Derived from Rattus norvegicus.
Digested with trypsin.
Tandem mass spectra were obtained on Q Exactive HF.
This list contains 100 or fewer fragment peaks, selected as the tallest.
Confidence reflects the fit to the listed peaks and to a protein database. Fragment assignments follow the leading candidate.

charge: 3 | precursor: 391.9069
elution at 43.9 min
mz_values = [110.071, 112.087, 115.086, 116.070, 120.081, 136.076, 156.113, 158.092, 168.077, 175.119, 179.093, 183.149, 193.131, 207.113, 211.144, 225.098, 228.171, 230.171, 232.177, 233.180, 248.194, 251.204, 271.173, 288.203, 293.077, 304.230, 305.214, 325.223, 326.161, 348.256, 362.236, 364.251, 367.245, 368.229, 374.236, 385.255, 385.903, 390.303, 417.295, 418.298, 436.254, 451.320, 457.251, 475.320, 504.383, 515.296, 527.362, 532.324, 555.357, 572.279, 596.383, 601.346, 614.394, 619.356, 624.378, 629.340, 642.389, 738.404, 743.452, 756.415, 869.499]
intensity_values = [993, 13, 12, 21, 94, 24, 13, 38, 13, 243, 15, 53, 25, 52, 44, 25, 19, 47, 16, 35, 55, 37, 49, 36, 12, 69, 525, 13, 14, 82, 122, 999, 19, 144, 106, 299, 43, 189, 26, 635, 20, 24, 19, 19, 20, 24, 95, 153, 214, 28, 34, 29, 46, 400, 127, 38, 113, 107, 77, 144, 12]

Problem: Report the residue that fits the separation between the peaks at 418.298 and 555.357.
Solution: Subtraction gives 137.059, which matches the residue mass of histidine (H) (137.059).

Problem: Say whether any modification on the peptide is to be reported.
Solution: Yes, as follows: a TMTpro tag on the N-terminus.

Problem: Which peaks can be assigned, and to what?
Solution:
imm H	110.071
imm R-NH3	112.087
imm F	120.081
y1-NH3	158.092
y1	175.119
int PL-CO	183.149
y3++	193.131
int PL	211.144
int HS	225.098
y2-NH3	271.173
y2	288.203
whole tag	305.214
y3-H2O	367.245
y3-NH3	368.229
y3	385.255
prec-H2O+++	385.903
a1	390.303
b1	418.298
y4-NH3	515.296
a2	527.362
y4	532.324
b2	555.357
y5-H2O	601.346
a3	614.394
y5	619.356
b3-H2O	624.378
b3	642.389
y6-H2O	738.404
y6	756.415

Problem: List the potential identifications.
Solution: {"[TMTpro]-LHSFPLR": "firm, 99%"}